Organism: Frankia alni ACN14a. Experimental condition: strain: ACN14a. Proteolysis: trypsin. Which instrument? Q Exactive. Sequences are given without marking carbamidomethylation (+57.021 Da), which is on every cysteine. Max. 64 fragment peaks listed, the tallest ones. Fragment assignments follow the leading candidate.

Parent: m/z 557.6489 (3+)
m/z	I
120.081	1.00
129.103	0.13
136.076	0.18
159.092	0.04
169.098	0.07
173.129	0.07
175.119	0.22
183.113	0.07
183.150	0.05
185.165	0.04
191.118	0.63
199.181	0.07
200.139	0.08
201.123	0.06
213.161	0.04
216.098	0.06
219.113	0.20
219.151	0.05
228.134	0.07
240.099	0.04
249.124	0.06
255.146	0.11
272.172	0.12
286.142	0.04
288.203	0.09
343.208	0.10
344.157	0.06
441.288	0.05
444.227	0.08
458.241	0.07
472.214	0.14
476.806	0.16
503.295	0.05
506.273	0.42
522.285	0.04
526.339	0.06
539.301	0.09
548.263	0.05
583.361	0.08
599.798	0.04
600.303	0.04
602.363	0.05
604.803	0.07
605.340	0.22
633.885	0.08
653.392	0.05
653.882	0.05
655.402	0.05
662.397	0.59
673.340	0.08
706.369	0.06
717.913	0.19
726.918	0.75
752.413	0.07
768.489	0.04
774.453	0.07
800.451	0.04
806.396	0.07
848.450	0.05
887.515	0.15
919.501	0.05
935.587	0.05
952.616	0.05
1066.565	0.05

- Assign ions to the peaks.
  175.119 = y1 | 272.172 = y2 | 655.402 = y6 | 768.489 = y7 | 441.288 = y8^2 | 476.806 = y9^2 | 526.339 = y10^2 | 583.361 = y11^2 | 633.885 = y12^2 | 662.397 = y13^2 | 726.918 = y14^2 | 800.451 = y15^2 | 219.113 = b2 | 255.146 = y2-NH3 | 539.301 = y5-NH3 | 935.587 = y9-NH3 | 653.392 = y13-H2O^2 | 653.882 = y13-NH3^2 | 717.913 = y14-H2O^2 | 191.118 = a2 | 185.165 = int LV-CO | 213.161 = int LV | 216.098 = int TN | 228.134 = int VGA | 120.081 = F immonium

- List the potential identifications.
  AFEGTNVALLVGARPR
Match confidence: almost certain

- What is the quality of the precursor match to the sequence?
  theoretical_mz=557.6494; error=-0.9 ppm.